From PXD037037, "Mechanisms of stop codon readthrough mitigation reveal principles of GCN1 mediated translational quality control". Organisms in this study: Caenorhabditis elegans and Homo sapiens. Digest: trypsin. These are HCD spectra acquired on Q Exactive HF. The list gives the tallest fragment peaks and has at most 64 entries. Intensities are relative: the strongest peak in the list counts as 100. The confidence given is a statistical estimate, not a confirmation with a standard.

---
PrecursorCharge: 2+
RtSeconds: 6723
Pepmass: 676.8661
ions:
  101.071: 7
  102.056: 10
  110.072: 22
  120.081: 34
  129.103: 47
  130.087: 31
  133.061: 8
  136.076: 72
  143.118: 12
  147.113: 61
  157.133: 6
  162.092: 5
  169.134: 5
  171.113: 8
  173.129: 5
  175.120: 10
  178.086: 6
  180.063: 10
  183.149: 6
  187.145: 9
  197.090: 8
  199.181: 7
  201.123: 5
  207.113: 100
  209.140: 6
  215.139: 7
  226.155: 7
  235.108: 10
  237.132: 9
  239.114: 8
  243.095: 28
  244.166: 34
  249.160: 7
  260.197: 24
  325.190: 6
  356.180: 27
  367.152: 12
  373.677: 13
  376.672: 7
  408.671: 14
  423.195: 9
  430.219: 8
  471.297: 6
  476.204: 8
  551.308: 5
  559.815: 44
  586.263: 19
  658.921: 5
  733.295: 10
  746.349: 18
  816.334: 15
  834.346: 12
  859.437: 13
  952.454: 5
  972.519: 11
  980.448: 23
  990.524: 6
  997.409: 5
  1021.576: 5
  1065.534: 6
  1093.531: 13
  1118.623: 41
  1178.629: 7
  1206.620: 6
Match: SFPTDRFEILK, probability 0.99
Mods: none; Molecular formula: C63H97N15O18; Calculated monoisotopic mass: 1351.7136 Da; Backbone bonds with an ion: 5 of 10; Protein: Translocon-associated protein subunit beta (CELE_K08F4.3, Q21352); Species: Caenorhabditis elegans; Neutral mass: 1351.718 Da; Order not fixed by the main ion series: S1-F2, T4-E8
Assignments: 147.113: y1, 260.197: y2, 1021.576: y8, 1118.623: y9, 559.815: y9^2+, 235.108: b2, 980.448: b8, 1093.531: b9, 1206.620: b10, 129.103: y1-H2O, 130.087: y1-NH3, 207.113: a2, 952.454: a8, 1065.534: a9, 1178.629: a10, 746.349: int PTDRFE, 102.056: imm(E), 120.081: imm(F)